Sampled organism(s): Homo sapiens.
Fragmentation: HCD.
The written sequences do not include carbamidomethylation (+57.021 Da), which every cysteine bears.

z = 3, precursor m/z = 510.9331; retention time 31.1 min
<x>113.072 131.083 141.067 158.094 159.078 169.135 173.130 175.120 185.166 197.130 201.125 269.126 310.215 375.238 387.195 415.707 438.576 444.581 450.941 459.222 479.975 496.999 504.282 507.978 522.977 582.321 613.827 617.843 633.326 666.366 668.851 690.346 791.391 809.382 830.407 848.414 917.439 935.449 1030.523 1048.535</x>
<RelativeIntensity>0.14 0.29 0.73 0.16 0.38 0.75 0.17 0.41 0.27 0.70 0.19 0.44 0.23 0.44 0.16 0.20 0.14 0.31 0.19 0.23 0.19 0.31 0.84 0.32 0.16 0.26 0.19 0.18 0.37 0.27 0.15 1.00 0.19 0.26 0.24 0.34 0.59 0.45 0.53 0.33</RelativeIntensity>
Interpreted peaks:
y1 +R 175.120
y3 +TV 375.238
y4 +E 504.282
y5 +E 633.326
y6 +G 690.346
y7 +T 791.391
y8 +G 848.414
y9 +S 935.449
y10 +L 1048.535
b2 +GT 159.078
y1-NH3 158.094
y7-H2O^2+ 387.195
y8-H2O 830.407
y8-H2O^2+ 415.707
y9-H2O 917.439
y9-H2O^2+ 459.222
y10-H2O 1030.523
y12-H2O^2+ 613.827
b2-H2O 141.067
b3-H2O 269.126
a2 131.083
int(PV-CO) 169.135
int(LS-CO) 173.130
int(PV) 197.130
int(LS) 201.125
int(PVL) 310.215
Candidate: GTQPVLSGTGEETVR
Estimated confidence: almost certain
Competing matches: n/a
PTMs: none | Theoretical neutral mass: 1529.7686 Da | Error: +5.8 ppm | Share of listed intensity explained: 77% | Bonds covered: 10 of 14 | From protein: BTB/POZ domain-containing protein KCTD3 (KCTD3, Q9Y597) | Observed mass: 1529.777 Da | Order not fixed by the main ion series: G1-T2, Q3-V5, T13-V14